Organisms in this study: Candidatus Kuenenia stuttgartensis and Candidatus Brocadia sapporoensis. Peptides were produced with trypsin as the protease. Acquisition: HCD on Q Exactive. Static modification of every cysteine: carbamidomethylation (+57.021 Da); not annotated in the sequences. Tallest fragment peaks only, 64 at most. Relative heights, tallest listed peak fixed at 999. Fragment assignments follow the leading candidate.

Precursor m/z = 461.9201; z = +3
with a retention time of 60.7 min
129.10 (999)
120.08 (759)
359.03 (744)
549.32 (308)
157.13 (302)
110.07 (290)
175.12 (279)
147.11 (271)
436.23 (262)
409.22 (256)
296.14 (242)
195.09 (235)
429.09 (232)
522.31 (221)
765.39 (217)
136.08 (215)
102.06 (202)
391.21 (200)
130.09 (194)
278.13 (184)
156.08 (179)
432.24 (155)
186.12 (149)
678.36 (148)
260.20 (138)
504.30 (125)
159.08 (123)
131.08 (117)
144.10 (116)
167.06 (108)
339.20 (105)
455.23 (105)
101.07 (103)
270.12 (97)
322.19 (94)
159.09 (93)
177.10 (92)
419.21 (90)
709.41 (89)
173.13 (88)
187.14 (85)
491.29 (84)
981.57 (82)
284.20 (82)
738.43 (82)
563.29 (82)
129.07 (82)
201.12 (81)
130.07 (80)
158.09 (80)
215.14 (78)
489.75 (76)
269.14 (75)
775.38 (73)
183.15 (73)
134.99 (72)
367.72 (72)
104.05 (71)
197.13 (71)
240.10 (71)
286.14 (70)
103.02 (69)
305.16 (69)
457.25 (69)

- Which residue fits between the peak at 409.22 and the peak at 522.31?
  The interval measures 113.09 and matches leucine or isoleucine (L/I), residue mass 113.08.

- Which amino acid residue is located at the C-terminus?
  Arginine, written R.

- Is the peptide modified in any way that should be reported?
  No, there is none to report.

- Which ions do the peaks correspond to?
  - y1, 175.12
- y2, 322.19
- y3, 436.23
- y4, 549.32
- y5, 678.36
- y6, 765.39
- b2, 195.09
- b3, 296.14
- b4, 409.22
- b5, 522.31
- y1-NH3, 158.09
- y2-NH3, 305.16
- y3-NH3, 419.21
- b3-H2O, 278.13
- b4-H2O, 391.21
- b5-H2O, 504.30
- imm E, 102.06
- imm H, 110.07
- imm F, 120.08

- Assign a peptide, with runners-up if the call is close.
  GHTILPSELNFR
Confidence: 99%

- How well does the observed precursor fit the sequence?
  The deviation from the calculated m/z of 461.9175 is +5.6 ppm.

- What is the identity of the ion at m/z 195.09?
  mz=195.09; ion=b2; description=the first 2 residues (GH), charge 1+

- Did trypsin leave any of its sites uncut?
  Count: 0.